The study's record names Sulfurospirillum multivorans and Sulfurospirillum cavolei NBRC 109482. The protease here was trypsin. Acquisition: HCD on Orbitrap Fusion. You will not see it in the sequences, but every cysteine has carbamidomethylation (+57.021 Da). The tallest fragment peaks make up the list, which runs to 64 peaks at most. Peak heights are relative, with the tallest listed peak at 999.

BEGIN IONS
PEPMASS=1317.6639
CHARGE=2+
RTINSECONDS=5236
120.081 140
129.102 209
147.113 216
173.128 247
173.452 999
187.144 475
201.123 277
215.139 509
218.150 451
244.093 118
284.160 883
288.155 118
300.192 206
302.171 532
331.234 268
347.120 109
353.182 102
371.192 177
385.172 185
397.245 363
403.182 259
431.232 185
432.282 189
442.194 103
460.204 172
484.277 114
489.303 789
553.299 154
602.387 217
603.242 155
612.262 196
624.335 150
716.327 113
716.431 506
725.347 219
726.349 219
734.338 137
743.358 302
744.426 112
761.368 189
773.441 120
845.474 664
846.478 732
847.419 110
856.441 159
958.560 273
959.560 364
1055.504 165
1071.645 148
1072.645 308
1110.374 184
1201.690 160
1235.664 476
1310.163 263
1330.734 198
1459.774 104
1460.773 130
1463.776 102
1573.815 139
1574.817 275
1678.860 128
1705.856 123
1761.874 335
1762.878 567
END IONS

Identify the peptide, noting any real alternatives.
TLSISDSGIGMNEEELIENLGTIAK
How sure: secure

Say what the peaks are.
ion	m/z
b_3-H2O	284.160
y_5	489.303
y_8	845.474
b_3	302.171
b_2	215.139
y_7	716.431
a_2	187.144
y_2	218.150
b_4-H2O	397.245
b_8-H2O	743.358
y_2-NH3	201.123
y_9	958.560
y_3	331.234
internal SISD	403.182
y_6	602.387
y_1	147.113
y_1-H2O	129.102
b_8	761.368
y_4	432.282
b_9-H2O	856.441
y_10	1071.645
internal NE	244.093
internal SIS	288.155
b_5-H2O	484.277
internal SDSG	347.120

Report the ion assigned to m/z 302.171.
For m/z 302.171, the assignment is b_3: the first 3 residues (TLS), charge 1+.

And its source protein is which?
Chaperone protein HtpG (htpG, A0AA86AMI3, Sulfurospirillum multivorans), residues 72 to 96.

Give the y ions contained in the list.
y1, y2, y3, y4, y5, y6, y7, y8, y9 and y10.

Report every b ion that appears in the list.
b2, b3 and b8.